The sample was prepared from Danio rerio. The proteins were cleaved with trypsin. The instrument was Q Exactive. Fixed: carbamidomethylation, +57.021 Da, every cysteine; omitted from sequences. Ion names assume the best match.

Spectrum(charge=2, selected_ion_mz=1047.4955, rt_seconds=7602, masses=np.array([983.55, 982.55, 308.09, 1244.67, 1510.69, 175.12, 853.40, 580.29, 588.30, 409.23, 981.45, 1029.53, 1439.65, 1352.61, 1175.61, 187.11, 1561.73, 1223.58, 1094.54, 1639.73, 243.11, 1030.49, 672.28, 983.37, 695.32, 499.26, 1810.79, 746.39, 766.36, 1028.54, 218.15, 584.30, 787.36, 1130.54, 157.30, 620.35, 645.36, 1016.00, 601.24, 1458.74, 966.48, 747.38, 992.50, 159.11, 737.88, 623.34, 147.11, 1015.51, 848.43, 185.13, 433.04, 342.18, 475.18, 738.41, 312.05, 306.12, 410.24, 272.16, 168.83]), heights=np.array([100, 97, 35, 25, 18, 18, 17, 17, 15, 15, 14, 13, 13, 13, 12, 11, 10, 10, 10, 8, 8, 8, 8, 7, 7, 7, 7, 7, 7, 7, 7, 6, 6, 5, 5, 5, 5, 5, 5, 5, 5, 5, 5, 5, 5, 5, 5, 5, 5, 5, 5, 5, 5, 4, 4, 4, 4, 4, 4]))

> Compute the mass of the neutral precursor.
Take the m/z, subtract 1.00728, multiply what remains by 2, and you get 2092.976 Da.

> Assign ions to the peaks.
y1 175.12; y3 409.23; y5 580.29; y6 695.32; y7 766.36; y8 853.40; y9 981.45; y10 1094.54; y11 1223.58; y12 1352.61; y13 1439.65; y14 1510.69; y15 1639.73; y17 1810.79; b2 185.13; b6 584.30

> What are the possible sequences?
ALVGNEASEELQSADGNPHR 0.99